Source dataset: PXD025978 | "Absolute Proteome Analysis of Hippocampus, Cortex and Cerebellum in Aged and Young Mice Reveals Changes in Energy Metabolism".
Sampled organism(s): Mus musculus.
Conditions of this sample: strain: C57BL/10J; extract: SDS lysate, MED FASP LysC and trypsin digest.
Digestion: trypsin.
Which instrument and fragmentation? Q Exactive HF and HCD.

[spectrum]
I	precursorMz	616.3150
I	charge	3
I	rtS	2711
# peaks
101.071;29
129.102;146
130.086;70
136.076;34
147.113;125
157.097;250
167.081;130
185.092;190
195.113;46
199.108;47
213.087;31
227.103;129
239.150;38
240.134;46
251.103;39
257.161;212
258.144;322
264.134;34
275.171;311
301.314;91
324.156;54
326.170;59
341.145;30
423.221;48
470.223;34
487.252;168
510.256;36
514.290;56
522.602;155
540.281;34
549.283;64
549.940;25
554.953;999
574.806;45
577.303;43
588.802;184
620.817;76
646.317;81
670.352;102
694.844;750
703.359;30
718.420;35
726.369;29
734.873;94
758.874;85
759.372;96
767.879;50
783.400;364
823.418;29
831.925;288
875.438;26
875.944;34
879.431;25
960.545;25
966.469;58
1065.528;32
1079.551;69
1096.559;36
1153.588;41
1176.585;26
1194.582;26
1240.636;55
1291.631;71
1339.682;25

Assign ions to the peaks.
mz,ion
101.07,immonium Q
129.10,y(1)-H2O
130.09,y(1)-NH3
147.11,y(1)
157.10,a(2)
167.08,b(2)-H2O
185.09,b(2)
195.11,int(PP)
199.11,int(PE-CO)
213.09,int(PD)
227.10,int(PE)
257.16,y(2)-H2O
258.14,y(2)-NH3
264.13,b(3)-H2O
275.17,y(2)
324.16,int(PPE)
326.17,int(PEV)
341.15,int(PDQ)
423.22,int(PPEV)
470.22,y(4)-NH3
487.25,y(4)
510.26,int(PPEVS)
522.60,y(15)^3
540.28,y(10)-NH3^2
554.95,y(16)^3
577.30,y(11)^2
620.82,y(12)^2
670.35,y(13)^2
734.87,y(14)^2
783.40,y(15)^2
823.42,y(16)-NH3^2
831.93,y(16)^2
875.44,y(17)^2
875.94,y(17)^2+i
1079.55,y(10)-NH3
1153.59,y(11)
1240.64,y(12)

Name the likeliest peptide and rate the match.
PSPPEVSGPADRGIPDQK
P(correct): 0.99